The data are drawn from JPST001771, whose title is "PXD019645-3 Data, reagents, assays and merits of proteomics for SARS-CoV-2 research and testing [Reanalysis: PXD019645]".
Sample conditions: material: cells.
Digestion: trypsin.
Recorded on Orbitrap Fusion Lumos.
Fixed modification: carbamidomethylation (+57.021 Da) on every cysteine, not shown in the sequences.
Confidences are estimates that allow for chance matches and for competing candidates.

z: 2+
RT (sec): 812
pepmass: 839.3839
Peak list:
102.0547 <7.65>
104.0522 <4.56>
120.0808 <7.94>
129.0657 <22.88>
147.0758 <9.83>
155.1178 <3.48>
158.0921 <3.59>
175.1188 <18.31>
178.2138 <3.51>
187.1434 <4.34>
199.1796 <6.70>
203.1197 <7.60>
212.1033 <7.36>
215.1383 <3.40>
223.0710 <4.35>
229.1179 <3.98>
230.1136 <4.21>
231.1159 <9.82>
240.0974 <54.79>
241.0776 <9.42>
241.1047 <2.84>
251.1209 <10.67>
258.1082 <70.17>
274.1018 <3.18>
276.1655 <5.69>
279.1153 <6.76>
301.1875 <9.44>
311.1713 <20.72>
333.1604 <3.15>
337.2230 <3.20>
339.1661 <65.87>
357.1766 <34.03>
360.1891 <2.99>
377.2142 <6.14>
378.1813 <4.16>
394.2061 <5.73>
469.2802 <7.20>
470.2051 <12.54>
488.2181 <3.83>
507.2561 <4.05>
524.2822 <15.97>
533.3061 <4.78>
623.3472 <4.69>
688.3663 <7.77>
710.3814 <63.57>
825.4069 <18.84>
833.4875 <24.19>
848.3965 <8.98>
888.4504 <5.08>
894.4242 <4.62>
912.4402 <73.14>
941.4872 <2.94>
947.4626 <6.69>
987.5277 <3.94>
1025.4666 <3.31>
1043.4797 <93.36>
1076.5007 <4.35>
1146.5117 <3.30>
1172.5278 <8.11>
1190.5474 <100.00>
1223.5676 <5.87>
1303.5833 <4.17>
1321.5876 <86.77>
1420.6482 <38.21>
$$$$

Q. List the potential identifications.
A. EQVMFMSDSVFTTR, probability 99%

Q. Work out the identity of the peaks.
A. y10 = 1190.5474 | y9 = 1043.4797 | y11 = 1321.5876 | y8 = 912.4402 | b2 = 258.1082 | b3-H2O = 339.1661 | y6 = 710.3814 | b2-H2O = 240.0974 | y12 = 1420.6482 | b3 = 357.1766 | y7 = 825.4069 | y1 = 175.1188 | y4 = 524.2822 | b4-H2O = 470.2051 | internal-MF-CO = 251.1209 | internal-VM = 231.1159 | y10-H2O = 1172.5278 | immonium F = 120.0808 | a1 = 102.0547 | internal-VM-CO = 203.1197 | internal-MF = 279.1153 | y3 = 377.2142 | y2 = 276.1655 | y5 = 623.3472 | y8-H2O = 894.4242 | immonium M = 104.0522 | a2 = 230.1136 | y11-H2O = 1303.5833 | internal-VMF = 378.1813 | y4-NH3 = 507.2561 | b4 = 488.2181 | y1-NH3 = 158.0921 | y9-H2O = 1025.4666 | y3-NH3 = 360.1891

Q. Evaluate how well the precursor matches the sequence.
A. The error is -0.3 ppm relative to the theoretical m/z of 839.3842.

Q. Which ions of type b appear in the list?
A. b2, b3 and b4.